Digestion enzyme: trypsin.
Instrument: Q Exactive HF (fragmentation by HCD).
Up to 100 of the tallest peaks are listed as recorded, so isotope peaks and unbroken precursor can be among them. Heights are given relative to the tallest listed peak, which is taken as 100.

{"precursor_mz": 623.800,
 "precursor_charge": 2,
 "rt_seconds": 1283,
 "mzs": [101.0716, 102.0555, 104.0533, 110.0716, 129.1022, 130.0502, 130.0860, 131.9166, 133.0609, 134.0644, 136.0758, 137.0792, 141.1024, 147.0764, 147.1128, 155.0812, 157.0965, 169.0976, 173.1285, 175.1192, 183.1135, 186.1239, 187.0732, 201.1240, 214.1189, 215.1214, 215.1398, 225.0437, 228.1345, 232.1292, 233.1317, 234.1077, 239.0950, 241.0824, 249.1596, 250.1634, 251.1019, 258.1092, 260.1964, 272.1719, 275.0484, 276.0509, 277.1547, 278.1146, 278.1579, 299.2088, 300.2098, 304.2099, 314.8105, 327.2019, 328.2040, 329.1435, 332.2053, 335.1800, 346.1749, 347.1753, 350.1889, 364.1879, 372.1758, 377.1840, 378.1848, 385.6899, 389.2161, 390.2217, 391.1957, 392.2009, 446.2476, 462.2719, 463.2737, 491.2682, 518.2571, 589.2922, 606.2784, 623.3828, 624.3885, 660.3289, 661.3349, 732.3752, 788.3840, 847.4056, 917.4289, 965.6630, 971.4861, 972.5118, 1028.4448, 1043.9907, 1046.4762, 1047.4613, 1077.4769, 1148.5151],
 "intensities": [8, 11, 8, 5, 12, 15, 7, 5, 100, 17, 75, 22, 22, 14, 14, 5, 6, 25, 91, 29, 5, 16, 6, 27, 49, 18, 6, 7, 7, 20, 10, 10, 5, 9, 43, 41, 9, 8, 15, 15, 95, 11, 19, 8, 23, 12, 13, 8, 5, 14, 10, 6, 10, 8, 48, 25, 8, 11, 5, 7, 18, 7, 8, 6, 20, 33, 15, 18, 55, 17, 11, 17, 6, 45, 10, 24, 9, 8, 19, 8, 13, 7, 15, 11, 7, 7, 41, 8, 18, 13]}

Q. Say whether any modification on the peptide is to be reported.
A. No, none.

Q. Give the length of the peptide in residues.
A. 11 residues long.

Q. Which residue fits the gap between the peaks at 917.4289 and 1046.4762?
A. They sit 129.0473 apart, and that matches glutamate (E) (residue mass 129.0426).

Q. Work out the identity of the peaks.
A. 175.12 [y1 +R]; 389.22 [y3 +VD]; 518.26 [y4 +E]; 589.29 [y5 +A]; 660.33 [y6 +A]; 788.38 [y7 +Q]; 917.43 [y8 +E]; 1046.48 [y9 +E]; 201.12 [b2 +SI]; 385.69 [y7-H2O++]; 1028.44 [y9-H2O]; 183.11 [b2-H2O]; 173.13 [a2]; 329.14 [EQA internal]; 372.18 [IEE internal]; 101.07 [imm. Q]; 102.06 [imm. E]; 661.33 [y6 isotope]

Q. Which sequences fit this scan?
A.
  SIEEQAAEVDR - confident

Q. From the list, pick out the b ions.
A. b2.